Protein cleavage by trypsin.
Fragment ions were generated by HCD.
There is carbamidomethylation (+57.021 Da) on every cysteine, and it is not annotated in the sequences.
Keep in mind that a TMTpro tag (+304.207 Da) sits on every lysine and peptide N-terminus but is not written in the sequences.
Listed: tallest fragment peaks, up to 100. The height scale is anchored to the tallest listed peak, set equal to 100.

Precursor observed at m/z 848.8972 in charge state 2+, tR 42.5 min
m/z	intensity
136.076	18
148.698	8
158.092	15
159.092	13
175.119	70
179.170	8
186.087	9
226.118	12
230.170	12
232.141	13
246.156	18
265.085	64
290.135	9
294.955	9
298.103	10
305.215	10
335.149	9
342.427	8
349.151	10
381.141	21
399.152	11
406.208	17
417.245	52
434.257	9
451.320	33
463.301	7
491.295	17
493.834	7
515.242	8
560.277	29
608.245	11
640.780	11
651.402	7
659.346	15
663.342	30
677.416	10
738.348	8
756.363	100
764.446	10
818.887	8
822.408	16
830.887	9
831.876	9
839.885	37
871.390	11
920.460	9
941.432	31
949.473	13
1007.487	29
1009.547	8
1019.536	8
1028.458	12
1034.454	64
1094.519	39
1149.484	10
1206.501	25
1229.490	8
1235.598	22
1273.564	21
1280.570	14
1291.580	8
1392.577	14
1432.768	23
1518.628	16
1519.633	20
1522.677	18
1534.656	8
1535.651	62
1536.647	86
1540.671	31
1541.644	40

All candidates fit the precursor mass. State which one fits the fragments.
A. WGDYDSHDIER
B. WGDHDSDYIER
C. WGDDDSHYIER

It is A, WGDYDSHDIER. Matching b and y ions: 13 for A, 10 for B and 10 for C.

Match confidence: 99%
Matched peaks: 136.076 Imm-Y | 158.092 y1-17 | 159.092 Imm-W | 175.119 y1 | 305.215 tag ion | 417.245 y3 | 463.301 a1 | 491.295 b1 | 515.242 y4-17 | 640.780 b8^2 | 663.342 b3 | 738.348 y6-18 | 756.363 y6 | 839.885 precursor-18^2 | 871.390 y7 | 941.432 b5 | 1028.458 b6 | 1034.454 y8 | 1149.484 y9 | 1206.501 y10 | 1522.677 b10